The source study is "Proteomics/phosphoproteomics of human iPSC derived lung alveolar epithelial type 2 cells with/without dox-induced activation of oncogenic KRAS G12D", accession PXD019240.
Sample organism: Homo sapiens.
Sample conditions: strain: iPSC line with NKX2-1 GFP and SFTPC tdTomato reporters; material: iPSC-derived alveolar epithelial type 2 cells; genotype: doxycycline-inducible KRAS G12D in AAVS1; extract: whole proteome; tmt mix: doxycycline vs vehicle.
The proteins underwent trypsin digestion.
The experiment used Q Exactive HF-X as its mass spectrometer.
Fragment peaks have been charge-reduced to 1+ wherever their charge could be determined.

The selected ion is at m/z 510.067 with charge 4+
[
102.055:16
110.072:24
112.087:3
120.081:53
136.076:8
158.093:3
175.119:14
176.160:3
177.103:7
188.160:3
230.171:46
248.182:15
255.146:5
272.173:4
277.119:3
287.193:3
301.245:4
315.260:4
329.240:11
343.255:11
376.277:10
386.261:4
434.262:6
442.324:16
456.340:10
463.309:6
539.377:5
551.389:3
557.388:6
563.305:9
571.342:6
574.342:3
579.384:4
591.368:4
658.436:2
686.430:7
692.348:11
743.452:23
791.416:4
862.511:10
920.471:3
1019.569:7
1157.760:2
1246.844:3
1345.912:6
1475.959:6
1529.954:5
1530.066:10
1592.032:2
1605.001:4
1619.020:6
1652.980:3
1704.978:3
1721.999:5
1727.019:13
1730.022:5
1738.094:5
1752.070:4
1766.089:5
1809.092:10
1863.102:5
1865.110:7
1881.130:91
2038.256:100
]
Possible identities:
#1 [+229.1629]-GFEEVIK[+229.1629]K[+229.1629]FPR (0.99)
Modified residues: a TMT 6/10/11-plex tag on the N-terminus, a TMT 6/10/11-plex tag on K7 and a TMT 6/10/11-plex tag on K8
Molecular formula: C88[13C]12H160N19[15N]3O22
Matched intensity: 29%
Bond coverage: 8 of 10
Taxon: Homo sapiens
Measured neutral mass: 2036.239 Da
Fragment assignments:
102.055 imm. E
112.087 imm. R-NH3
120.081 imm. F
158.093 y1-NH3
175.119 y1
230.171 intact tag
255.146 y2-NH3
272.173 y2
287.193 b1
434.262 b2
563.305 b3
692.348 b4
791.416 b5
1246.844 y6
1345.912 y7
1619.020 b8
1738.094 a9
1766.089 b9